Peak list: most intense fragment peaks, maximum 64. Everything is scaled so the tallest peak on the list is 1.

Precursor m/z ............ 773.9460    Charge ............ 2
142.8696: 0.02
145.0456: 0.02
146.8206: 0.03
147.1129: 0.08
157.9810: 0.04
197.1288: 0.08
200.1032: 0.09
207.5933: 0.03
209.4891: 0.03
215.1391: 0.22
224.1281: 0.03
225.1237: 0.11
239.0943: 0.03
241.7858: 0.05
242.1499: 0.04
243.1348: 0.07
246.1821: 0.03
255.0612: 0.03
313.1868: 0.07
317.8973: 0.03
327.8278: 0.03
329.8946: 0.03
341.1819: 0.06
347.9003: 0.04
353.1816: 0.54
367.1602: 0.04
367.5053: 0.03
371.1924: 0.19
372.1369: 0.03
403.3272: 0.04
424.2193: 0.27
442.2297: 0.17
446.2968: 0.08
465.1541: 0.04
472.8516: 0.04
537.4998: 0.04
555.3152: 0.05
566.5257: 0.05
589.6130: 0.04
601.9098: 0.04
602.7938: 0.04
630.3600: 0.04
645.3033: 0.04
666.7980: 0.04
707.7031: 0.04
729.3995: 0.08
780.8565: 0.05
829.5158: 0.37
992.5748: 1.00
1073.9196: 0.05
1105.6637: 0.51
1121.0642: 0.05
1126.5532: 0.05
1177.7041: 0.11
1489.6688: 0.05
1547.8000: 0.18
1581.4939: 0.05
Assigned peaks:
| m/z | ion |
|---|---|
| 147.11 | y1+ |
| 200.10 | internal-QA |
| 215.14 | a2+ |
| 225.12 | b2-H2O+ |
| 242.15 | internal-LQ |
| 243.13 | b2+ |
| 246.18 | y2+ |
| 313.19 | internal-LQA |
| 353.18 | b3-H2O+ |
| 371.19 | b3+ |
| 424.22 | b4-H2O+ |
| 442.23 | b4+ |
| 446.30 | y4+ |
| 555.32 | b5+ |
| 829.52 | y8+ |
| 992.57 | y9+ |
| 1105.66 | y10+ |
Suggested sequence: ELQALYALQASIVK
ID confidence: 99%
Mods: none; Theoretical neutral mass: 1545.8766 Da; Precursor mass error: +0.5 ppm; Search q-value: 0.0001; From protein: Eukaryotic translation initiation factor 4 gamma 3 (Eif4g3, Q80XI3); Protein positions: 1501-1514; Taxon: Mus musculus

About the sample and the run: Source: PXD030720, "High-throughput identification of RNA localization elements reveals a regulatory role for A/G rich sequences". In terms of species, the sample is from Mus musculus. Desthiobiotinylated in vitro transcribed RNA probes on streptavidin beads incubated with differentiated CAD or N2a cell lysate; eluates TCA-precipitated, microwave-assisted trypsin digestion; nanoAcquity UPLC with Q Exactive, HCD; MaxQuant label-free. Protein cleavage by trypsin. Instrument: Q Exactive HF. Peaks come from MaxQuant's processed lists, in which most multiply charged fragments are given as 1+.